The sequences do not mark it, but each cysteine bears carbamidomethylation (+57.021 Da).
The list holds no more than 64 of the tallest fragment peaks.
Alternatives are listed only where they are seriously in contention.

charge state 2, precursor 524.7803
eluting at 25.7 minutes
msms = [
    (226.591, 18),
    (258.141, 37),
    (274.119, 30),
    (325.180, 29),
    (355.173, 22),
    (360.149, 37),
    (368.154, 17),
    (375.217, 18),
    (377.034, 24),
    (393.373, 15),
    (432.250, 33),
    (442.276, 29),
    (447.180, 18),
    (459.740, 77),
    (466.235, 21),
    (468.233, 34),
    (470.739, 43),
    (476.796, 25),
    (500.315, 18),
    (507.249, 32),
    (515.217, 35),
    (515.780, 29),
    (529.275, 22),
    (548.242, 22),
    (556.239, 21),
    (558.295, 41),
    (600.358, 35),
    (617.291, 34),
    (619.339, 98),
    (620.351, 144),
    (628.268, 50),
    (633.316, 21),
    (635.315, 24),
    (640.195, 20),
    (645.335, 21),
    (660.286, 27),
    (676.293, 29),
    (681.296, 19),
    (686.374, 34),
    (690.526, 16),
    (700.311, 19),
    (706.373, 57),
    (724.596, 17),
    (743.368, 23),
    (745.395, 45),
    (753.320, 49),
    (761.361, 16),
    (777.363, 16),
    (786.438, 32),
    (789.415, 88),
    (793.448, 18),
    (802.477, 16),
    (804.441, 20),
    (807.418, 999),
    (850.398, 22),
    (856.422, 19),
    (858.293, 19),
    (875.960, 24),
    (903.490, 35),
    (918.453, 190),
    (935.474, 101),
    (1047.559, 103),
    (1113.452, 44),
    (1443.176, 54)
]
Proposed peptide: IQTSPFDLK
ID confidence: almost certain
Formula: C48H77N11O15 | Explained intensity: 47% | Bond coverage: 5 of 8 | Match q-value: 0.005 | Protein: Transmembrane 9 superfamily member (PDIGIT_LOCUS8122, A0A9W4XRN6) | Location: 97-105 | Neutral mass: 1047.546 Da
Identified fragments: 325.180: b3-H2O, 360.149: int PFD, 375.217: y3, 447.180: int SPFD, 515.780: prec-H2O++, 619.339: y5, 706.373: y6, 807.418: y7, 918.453: y8-NH3, 935.474: y8

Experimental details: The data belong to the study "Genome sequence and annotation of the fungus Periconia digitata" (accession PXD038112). This sample is of Periconia digitata origin. The sample: strain: Y3 (CNCM I-4278); material: mycelium. The peptides result from digestion with trypsin. MS used: timsTOF Pro.